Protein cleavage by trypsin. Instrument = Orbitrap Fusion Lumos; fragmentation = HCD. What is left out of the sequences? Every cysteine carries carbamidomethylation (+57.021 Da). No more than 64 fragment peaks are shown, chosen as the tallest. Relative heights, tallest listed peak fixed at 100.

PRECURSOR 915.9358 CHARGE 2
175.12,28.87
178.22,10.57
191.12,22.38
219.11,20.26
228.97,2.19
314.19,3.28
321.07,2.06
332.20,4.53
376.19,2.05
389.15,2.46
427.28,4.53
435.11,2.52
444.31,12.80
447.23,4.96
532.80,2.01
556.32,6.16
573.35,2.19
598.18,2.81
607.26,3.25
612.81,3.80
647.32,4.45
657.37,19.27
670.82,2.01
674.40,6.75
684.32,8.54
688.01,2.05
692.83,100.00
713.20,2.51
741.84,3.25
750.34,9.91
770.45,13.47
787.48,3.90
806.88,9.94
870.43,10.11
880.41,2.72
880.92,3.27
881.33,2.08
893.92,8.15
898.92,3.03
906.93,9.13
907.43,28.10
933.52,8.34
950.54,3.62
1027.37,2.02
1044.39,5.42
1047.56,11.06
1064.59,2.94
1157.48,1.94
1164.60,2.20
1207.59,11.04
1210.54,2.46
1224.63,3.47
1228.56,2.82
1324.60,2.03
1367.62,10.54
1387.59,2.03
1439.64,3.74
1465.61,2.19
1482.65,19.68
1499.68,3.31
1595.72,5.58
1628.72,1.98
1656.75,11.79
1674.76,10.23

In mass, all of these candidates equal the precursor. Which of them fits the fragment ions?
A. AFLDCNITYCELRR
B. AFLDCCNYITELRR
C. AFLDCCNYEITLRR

Option B.

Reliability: very high
Peaks accounted for:
175.12 → y1
191.12 → a2
219.11 → b2
314.19 → y2-NH3
321.07 → CC internal
332.20 → b3
376.19 → FLD internal
389.15 → LDC internal
427.28 → y3-NH3
435.11 → CCN internal
444.31 → y3
447.23 → b4
532.80 → y8^2+
556.32 → y4-NH3
573.35 → y4
598.18 → CCNY internal
607.26 → b5
612.81 → y9^2+
657.37 → y5-NH3
674.40 → y5
684.32 → y10-NH3^2+
692.83 → y10^2+
741.84 → y11-NH3^2+
750.34 → y11^2+
770.45 → y6-NH3
787.48 → y6
806.88 → y12^2+
880.41 → y13^2+
880.92 → y13^2+ M+1
881.33 → b7
906.93 → precursor-H2O^2+
907.43 → precursor-NH3^2+
933.52 → y7-NH3
950.54 → y7
1027.37 → b8-NH3
1044.39 → b8
1047.56 → y8-NH3
1064.59 → y8
1157.48 → b9
1207.59 → y9-NH3
1224.63 → y9
1367.62 → y10-NH3
1482.65 → b12-H2O
1499.68 → y11
1656.75 → b13